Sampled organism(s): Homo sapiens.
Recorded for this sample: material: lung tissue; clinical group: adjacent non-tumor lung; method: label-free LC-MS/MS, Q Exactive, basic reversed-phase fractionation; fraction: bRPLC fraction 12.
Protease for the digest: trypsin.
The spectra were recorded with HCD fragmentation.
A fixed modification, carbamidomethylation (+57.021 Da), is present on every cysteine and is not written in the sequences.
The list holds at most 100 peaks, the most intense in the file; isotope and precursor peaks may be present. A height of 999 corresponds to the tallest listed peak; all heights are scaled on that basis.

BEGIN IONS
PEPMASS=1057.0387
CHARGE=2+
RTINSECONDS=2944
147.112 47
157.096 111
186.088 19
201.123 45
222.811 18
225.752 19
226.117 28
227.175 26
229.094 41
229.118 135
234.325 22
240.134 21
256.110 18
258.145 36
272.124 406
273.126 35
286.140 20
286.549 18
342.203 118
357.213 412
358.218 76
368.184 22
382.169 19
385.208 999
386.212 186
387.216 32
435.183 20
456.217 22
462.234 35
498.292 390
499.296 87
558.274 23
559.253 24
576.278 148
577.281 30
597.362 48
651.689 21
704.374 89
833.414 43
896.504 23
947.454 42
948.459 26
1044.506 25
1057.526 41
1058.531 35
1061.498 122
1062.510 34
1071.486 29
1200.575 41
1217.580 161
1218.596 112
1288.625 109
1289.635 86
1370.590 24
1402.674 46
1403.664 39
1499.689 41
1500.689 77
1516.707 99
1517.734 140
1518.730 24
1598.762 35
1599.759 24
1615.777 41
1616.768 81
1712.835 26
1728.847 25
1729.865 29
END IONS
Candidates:
1) (carb)-LDILVNNAGVNNEKNWEK (confident)
Modified residues: carbamylation on the N-terminus; Elemental formula: C91H145N27O31; Protein: 15-hydroxyprostaglandin dehydrogenase [NAD(+)] (HPGD, P15428); Species: Homo sapiens; Precursor neutral mass: 2112.063 Da; Stretches of unproven order: G9-V10, W16-E17
Explained peaks:
- 147.112: y(1)
- 462.234: y(3)
- 576.278: y(4)
- 704.374: y(5)
- 833.414: y(6)
- 947.454: y(7)
- 1061.498: y(8)
- 1217.580: y(10)
- 1288.625: y(11)
- 1402.674: y(12)
- 1516.707: y(13)
- 1615.777: y(14)
- 1728.847: y(15)
- 157.096: b(1)
- 272.124: b(2)
- 385.208: b(3)
- 498.292: b(4)
- 597.362: b(5)
- 258.145: y(2)-H2O
- 558.274: y(4)-H2O
- 559.253: y(4)-NH3
- 1200.575: y(10)-NH3
- 1499.689: y(13)-NH3
- 1598.762: y(14)-NH3
- 357.213: a(3)
- 186.088: internal NA
- 201.123: internal DI-CO
- 227.175: internal IL
- 229.094: internal NN
- 229.118: internal DI
- 342.203: internal DIL
- 273.126: b(2) 13C
- 358.218: a(3) 13C
- 386.212: b(3) 13C
- 387.216: b(3) 13C2
- 499.296: b(4) 13C
- 577.281: y(4) 13C
- 948.459: y(7) 13C
- 1062.510: y(8) 13C
- 1289.635: y(11) 13C
- 1599.759: y(14)-NH3 13C